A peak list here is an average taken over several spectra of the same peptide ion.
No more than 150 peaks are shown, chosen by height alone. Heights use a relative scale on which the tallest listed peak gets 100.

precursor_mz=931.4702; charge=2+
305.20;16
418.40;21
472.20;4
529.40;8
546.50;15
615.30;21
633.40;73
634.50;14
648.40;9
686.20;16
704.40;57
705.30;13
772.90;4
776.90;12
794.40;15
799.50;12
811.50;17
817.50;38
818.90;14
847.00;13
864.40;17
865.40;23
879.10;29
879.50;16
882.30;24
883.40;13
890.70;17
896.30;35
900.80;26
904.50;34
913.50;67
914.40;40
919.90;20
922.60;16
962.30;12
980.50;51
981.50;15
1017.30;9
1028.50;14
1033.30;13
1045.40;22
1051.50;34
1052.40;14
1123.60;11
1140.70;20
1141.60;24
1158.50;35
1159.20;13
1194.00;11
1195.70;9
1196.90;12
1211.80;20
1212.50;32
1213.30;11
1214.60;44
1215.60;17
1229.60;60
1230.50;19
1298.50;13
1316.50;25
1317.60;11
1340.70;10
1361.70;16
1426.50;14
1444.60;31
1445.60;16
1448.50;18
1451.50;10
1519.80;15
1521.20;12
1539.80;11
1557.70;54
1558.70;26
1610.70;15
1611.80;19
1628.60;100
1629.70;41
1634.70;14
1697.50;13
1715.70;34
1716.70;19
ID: NLDASFYAYLASQLASK 99%
Monoisotopic mass: 1860.9258 Da
Bonds covered: 15 of 16
Taxon: Schizosaccharomyces pombe
Stretches of unproven order: N1-L2
Ion assignments: 305.20 is y(3); 418.40 is y(4); 529.40 is y(5)-NH3; 546.50 is y(5); 615.30 is y(6)-H2O; 633.40 is y(6); 634.50 is y(6) 13C; 648.40 is b(6); 704.40 is y(7); 705.30 is y(7) 13C; 794.40 is b(7)-NH3; 799.50 is y(8)-H2O; 811.50 is b(7); 817.50 is y(8); 864.40 is b(8)-H2O; 865.40 is b(8)-NH3 or y(16)-H2O++; 882.30 is b(8); 883.40 is b(8) 13C; 922.60 is parent-H2O++; 980.50 is y(9); 981.50 is y(9) 13C; 1028.50 is b(9)-NH3; 1045.40 is b(9); 1051.50 is y(10); 1052.40 is y(10) 13C; 1141.60 is b(10)-NH3; 1158.50 is b(10); 1212.50 is b(11)-NH3; 1213.30 is b(11)-NH3 13C; 1214.60 is y(11); 1215.60 is y(11) 13C; 1229.60 is b(11); 1230.50 is b(11) 13C; 1298.50 is b(12)-H2O; 1316.50 is b(12); 1317.60 is b(12) 13C; 1361.70 is y(12); 1426.50 is b(13)-H2O; 1444.60 is b(13); 1445.60 is b(13) 13C; 1448.50 is y(13); 1519.80 is y(14); 1539.80 is b(14)-H2O; 1557.70 is b(14); 1558.70 is b(14) 13C; 1610.70 is b(15)-H2O; 1611.80 is b(15)-NH3; 1628.60 is b(15); 1629.70 is b(15) 13C; 1634.70 is y(15); 1715.70 is b(16); 1716.70 is b(16) 13C

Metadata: Sample source (organism): Schizosaccharomyces pombe. Method used for fragmentation: CID. Expect fragment mass errors of up to 0.5 m/z.